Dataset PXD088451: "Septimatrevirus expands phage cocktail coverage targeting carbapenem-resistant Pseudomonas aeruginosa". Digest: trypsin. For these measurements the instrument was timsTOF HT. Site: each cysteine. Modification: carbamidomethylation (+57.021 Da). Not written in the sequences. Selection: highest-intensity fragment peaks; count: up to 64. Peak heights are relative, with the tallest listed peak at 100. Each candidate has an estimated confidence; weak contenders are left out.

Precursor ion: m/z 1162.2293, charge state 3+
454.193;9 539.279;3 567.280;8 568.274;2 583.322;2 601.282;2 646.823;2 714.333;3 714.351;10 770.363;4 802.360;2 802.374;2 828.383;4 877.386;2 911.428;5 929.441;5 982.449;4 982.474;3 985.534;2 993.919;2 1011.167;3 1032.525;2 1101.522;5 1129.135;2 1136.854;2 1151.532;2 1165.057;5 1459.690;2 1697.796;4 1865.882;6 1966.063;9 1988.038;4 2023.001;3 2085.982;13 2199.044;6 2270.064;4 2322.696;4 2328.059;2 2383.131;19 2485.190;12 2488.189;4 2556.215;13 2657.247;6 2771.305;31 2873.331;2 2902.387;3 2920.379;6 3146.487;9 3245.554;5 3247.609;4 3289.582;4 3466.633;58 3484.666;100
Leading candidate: [Gln->pyro-Glu]-QQVDLFNTATGGAIM[Oxidation]LQSAAHQGDFSDVAFFAK
Certainty: probable, 90%
Other possibilities: none in contention
PTMs: cyclisation to pyroglutamate on the N-terminus and oxidation on M15
Molecular formula: C155H230N40O50S
Calculated mass: 3483.6405 Da
Error: +7.3 ppm
Intensity explained: 62%
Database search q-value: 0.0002
Protein: Major capsid protein (S3_011, A0A3S8G5Y1)
Residues: 23-55
Stretches of unproven order: Q1-Q2, M15-Q17, S18-A19, A20-V28, A29-K33
Fragment matches: 583.322 -> y(5), 770.363 -> y(14)++, 1697.796 -> y(16), 2085.982 -> y(19), 2199.044 -> y(20), 2270.064 -> y(21), 2485.190 -> y(24), 2556.215 -> y(25), 2657.247 -> y(26), 2771.305 -> y(27), 1459.690 -> y(28)++, 3146.487 -> y(30), 3245.554 -> y(31), 454.193 -> b(4), 567.280 -> b(5), 714.351 -> b(6), 828.383 -> b(7), 929.441 -> b(8), 1101.522 -> b(10), 2902.387 -> b(28), 911.428 -> b(8)-H2O, 982.474 -> b(9)-H2O, 539.279 -> a(5), 3484.666 -> precursor